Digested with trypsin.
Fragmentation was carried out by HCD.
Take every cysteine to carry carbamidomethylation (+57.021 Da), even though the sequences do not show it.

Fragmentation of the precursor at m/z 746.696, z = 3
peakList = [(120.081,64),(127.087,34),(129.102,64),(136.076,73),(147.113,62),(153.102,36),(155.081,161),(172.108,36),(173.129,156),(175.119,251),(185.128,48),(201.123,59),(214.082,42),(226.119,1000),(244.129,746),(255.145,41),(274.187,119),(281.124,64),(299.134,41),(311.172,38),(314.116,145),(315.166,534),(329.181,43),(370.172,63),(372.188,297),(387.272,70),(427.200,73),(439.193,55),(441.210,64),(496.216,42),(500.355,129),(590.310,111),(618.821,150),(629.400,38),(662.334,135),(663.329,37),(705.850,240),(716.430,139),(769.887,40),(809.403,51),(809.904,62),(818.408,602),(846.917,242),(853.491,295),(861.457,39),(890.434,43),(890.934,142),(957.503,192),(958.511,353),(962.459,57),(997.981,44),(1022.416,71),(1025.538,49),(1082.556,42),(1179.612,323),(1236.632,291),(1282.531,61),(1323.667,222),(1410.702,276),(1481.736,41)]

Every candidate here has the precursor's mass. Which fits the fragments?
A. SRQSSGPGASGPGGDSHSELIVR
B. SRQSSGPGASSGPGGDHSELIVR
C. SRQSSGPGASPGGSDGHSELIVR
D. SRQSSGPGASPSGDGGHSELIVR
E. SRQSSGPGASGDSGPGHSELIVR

Selected: B, SRQSSGPGASSGPGGDHSELIVR.

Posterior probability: 90%
Peak labels: 127.087 = int GP-CO | 155.081 = int GP | 175.119 = y1 | 226.119 = int PGA | 274.187 = y2 | 299.134 = int SGPG | 387.272 = y3 | 500.355 = y4 | 590.310 = y11 2+ | 618.821 = y12 2+ | 629.400 = y5 | 662.334 = y13 2+ | 705.850 = y14 2+ | 716.430 = y6 | 769.887 = y16 2+ | 809.403 = y17-H2O 2+ | 809.904 = y17-H2O 2+ isotope | 818.408 = y17 2+ | 846.917 = y18 2+ | 853.491 = y7 | 890.434 = y19 2+ | 997.981 = y21 2+ | 1025.538 = y9 | 1082.556 = y10 | 1179.612 = y11 | 1236.632 = y12 | 1323.667 = y13 | 1410.702 = y14 | 1481.736 = y15